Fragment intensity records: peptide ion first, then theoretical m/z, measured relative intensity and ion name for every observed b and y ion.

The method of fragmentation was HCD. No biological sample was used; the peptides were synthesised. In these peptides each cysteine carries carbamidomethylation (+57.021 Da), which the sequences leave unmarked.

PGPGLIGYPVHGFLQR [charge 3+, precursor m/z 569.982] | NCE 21
155.0815 = 218 (b2); 175.1190 = 23 (y1)
309.1557 = 110 (b4); 379.2088 = 554 (y6++)
422.2398 = 318 (b5); 477.2694 = 289 (y8++)
535.3239 = 371 (b6); 544.7980 = 422 (b11++)
558.8011 = 36 (y9++); 573.3087 = 97 (b12++)
587.3118 = 999 (y10++); 592.3453 = 60 (b7)
620.3515 = 518 (y5); 643.8538 = 939 (y11++)
700.3959 = 214 (y12++); 728.9066 = 208 (y13++)
755.4086 = 225 (b8); 757.4104 = 283 (y6)
777.4330 = 668 (y14++); 805.9437 = 585 (y15++)
951.5298 = 227 (b10); 953.5316 = 117 (y8)

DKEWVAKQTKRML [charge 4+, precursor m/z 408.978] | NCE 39
132.1019 = 999 (y1); 210.1254 = 30 (y3++)
244.1292 = 136 (b2); 329.6634 = 37 (b5++)
373.1718 = 126 (b3); 388.7260 = 45 (y6++)
419.2435 = 108 (y3); 452.7735 = 147 (y7++)
488.2920 = 273 (y8++); 537.8262 = 46 (y9++)
547.3384 = 91 (y4); 559.2511 = 68 (b4)
648.3862 = 308 (y5); 759.4347 = 107 (y12++)
776.4447 = 325 (y6); 904.5397 = 33 (y7)

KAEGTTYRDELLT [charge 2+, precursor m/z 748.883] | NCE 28
120.0655 = 42 (y1); 200.1394 = 111 (b2)
233.1496 = 98 (y2); 329.1819 = 101 (b3)
386.2034 = 23 (b4); 454.2352 = 5 (b8++)
475.2762 = 11 (y4); 487.2511 = 24 (b5)
511.7487 = 58 (b9++); 576.2700 = 220 (b10++)
588.2988 = 16 (b6); 632.8120 = 619 (b11++)
689.3541 = 999 (b12++); 746.4043 = 28 (y6)
751.3621 = 14 (b7); 907.4632 = 10 (b8)
909.4677 = 40 (y7); 1010.5153 = 74 (y8)
1022.4902 = 32 (b9); 1111.5630 = 43 (y9)
1151.5327 = 50 (b10); 1168.5845 = 165 (y10)
1264.6168 = 78 (b11); 1297.6271 = 172 (y11)
1368.6642 = 151 (y12); 1377.7009 = 16 (b12)

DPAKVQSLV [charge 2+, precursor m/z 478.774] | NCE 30
118.0863 = 609 (y1); 213.0870 = 204 (b2)
231.1703 = 261 (y2); 284.1241 = 179 (b3)
318.2024 = 43 (y3); 320.1767 = 54 (b6++)
363.6927 = 385 (b7++); 412.2191 = 137 (b4)
420.2347 = 88 (b8++); 421.2607 = 188 (y8++)
446.2609 = 31 (y4); 511.2875 = 150 (b5)
545.3293 = 17 (y5); 639.3461 = 202 (b6)
673.4243 = 110 (y6); 726.3781 = 999 (b7)
744.4614 = 185 (y7); 839.4622 = 274 (b8)
841.5142 = 8 (y8)

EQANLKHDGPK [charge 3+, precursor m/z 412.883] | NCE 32
147.1128 = 591 (y1); 244.1656 = 381 (y2)
277.1401 = 228 (y5++); 301.1870 = 999 (y3)
341.1876 = 497 (y6++); 397.7296 = 267 (y7++)
416.2140 = 401 (y4); 454.7511 = 297 (y8++)
490.2696 = 536 (y9++); 553.2729 = 855 (y5)
556.2725 = 160 (b5); 681.3679 = 605 (y6)
794.4519 = 261 (y7)

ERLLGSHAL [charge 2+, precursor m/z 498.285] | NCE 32
132.1019 = 60 (y1); 203.1390 = 113 (y2)
286.1510 = 30 (b2); 328.6899 = 5 (b6++)
340.1979 = 57 (y3); 397.2194 = 999 (b7++)
399.2350 = 15 (b3); 427.2299 = 13 (y4)
432.7379 = 349 (b8++); 433.7640 = 52 (y8++)
484.2514 = 36 (y5); 512.3191 = 50 (b4)
569.3406 = 101 (b5); 597.3355 = 22 (y6)
656.3726 = 707 (b6); 710.4196 = 18 (y7)
793.4315 = 134 (b7); 864.4686 = 11 (b8)